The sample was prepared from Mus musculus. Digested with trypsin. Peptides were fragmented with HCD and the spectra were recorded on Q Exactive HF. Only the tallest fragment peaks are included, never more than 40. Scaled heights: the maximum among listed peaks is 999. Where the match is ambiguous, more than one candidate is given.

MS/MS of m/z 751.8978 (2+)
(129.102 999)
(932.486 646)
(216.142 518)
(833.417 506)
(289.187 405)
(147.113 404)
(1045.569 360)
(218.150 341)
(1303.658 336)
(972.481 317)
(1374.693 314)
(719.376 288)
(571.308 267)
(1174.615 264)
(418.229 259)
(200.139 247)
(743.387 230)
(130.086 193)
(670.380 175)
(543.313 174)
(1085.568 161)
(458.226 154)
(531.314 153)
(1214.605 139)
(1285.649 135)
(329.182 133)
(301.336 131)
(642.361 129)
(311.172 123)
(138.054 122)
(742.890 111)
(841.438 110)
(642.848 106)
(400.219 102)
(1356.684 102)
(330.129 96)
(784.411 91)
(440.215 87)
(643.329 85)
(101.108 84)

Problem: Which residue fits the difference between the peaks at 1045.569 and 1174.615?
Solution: The residue mass of glutamate (E) is 129.043, which matches the gap of 129.046.

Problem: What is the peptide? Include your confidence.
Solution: KAEEIVNGMIEAAK
Posterior probability: 0.99

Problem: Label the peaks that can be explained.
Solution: {"129.102": "y(1)-H2O", "932.486": "y(9)", "833.417": "y(8)", "289.187": "y(3)", "147.113": "y(1)", "1045.569": "y(10)", "218.150": "y(2)", "1303.658": "y(12)", "972.481": "b(9)", "1374.693": "y(13)", "719.376": "y(7)", "571.308": "b(5)", "1174.615": "y(11)", "418.229": "y(4)", "200.139": "b(2)", "743.387": "precursor-NH3^2", "130.086": "y(1)-NH3", "670.380": "b(6)", "543.313": "a(5)", "1085.568": "b(10)", "458.226": "b(4)", "531.314": "y(5)", "1214.605": "b(11)", "1285.649": "b(12)", "329.182": "b(3)", "311.172": "b(3)-H2O", "742.890": "precursor-H2O^2", "841.438": "b(8)", "400.219": "y(4)-H2O", "1356.684": "b(13)", "330.129": "internal-AEE", "440.215": "b(4)-H2O", "643.329": "b(12)^2", "101.108": "a(1)"}

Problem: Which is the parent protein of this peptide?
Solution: Alanine--tRNA ligase, cytoplasmic (Aars1, Q8BGQ7), residues 651 to 664.